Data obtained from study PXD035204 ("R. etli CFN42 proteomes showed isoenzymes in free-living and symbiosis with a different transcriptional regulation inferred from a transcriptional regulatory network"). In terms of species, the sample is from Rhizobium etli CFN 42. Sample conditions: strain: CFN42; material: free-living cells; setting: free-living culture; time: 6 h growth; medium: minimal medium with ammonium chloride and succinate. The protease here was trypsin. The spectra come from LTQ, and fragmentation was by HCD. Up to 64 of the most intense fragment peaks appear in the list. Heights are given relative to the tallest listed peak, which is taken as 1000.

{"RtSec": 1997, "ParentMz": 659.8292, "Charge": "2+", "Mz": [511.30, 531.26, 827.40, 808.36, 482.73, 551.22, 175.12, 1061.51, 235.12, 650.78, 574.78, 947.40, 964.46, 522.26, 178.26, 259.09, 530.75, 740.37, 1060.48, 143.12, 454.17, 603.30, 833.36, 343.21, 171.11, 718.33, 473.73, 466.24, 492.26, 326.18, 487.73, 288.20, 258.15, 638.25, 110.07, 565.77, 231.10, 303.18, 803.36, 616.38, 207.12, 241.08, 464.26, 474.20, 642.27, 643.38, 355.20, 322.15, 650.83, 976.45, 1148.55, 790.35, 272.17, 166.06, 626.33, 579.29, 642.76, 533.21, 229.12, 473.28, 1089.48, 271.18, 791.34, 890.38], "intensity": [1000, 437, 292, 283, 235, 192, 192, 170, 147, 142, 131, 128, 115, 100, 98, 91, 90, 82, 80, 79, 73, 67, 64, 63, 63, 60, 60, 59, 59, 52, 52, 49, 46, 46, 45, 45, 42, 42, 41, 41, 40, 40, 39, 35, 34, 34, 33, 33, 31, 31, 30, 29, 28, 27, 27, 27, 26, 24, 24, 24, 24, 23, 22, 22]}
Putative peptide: GLSPHSNDPAPAR
Certainty: 0.99
Modifications: none
Calculated monoisotopic mass: 1317.6426 Da
Share of listed intensity explained: 73%
Bonds covered: 9 of 12
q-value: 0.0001
Protein: Heme A synthase (ctaA, Q2K9W9)
Species: Rhizobium etli
Precursor neutral mass: 1317.644 Da
Residues whose order the peaks leave open: G1-L2, P9-A10, P11-A12
Peak labels: 175.12 y1, 343.21 y3, 511.30 y5, 626.33 y6, 740.37 y7, 827.40 y8, 964.46 y9, 482.73 y9++, 1061.51 y10, 531.26 y10++, 1148.55 y11, 574.78 y11++, 171.11 b2, 258.15 b3, 355.20 b4, 492.26 b5, 579.29 b6, 808.36 b8, 976.45 b10, 326.18 y3-NH3, 473.73 y9-H2O++, 522.26 y10-H2O++, 565.77 y11-H2O++, 790.35 b8-H2O, 143.12 a2, 464.26 a5, 650.83 precursor-H2O++, 207.12 PH-CO internal, 235.12 PH internal, 322.15 SPH internal, 454.17 HSND internal, 551.22 PHSND internal, 110.07 Imm-H
Looks chimeric with: EELNDDHYQR, charge 2, m/z 659.79; its peaks: 259.09 b2, 303.18 y2, 466.24 y3, 603.30 y4, 718.33 y5, 833.36 y6, 947.40 y7, 1060.48 y8